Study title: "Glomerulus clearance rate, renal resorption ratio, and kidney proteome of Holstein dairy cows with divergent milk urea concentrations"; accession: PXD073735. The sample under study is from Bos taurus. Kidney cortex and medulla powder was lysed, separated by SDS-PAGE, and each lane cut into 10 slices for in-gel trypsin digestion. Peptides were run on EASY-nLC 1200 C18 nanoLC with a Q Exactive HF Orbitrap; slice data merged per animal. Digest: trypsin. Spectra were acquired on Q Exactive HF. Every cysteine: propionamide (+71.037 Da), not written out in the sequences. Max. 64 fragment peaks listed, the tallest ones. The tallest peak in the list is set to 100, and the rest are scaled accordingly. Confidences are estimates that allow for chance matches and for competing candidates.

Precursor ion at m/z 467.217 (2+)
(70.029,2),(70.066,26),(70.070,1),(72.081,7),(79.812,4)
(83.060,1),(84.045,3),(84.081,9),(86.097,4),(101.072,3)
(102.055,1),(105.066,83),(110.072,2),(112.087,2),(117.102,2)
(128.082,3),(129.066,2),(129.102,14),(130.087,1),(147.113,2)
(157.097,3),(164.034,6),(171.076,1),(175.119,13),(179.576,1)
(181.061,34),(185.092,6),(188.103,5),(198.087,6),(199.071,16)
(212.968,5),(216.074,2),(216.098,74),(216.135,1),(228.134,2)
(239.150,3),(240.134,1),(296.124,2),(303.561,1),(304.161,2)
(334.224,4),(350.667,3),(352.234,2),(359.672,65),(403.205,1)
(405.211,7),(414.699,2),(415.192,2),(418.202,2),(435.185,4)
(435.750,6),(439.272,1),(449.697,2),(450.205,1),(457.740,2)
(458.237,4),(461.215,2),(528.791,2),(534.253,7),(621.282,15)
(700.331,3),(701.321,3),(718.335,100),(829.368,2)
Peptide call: SQPSETER (confidence 0.99)
Chemical formula: C36H60N12O17 | Calculated mass: 932.4199 Da | Explained intensity: 61% | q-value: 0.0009 | Neutral mass: 932.419 Da
Assignments: 718.335 y(6), 216.098 b(2), 359.672 y(6)++, 70.066 Imm-P, 199.071 b(2)-NH3, 621.282 y(5), 175.119 y(1), 534.253 y(4), 405.211 y(3), 198.087 b(2)-H2O, 185.092 internal-PS, 188.103 a(2), 84.045 Imm-E-H2O, 157.097 internal-PS-CO, 700.331 y(6)-H2O, 350.667 y(6)-H2O++, 101.072 Imm-Q, 304.161 y(2), 829.368 y(7)-NH3, 296.124 b(3)-NH3, 414.699 y(7)-H2O++, 415.192 y(7)-NH3++, 112.087 Imm-R-NH3, 102.055 Imm-E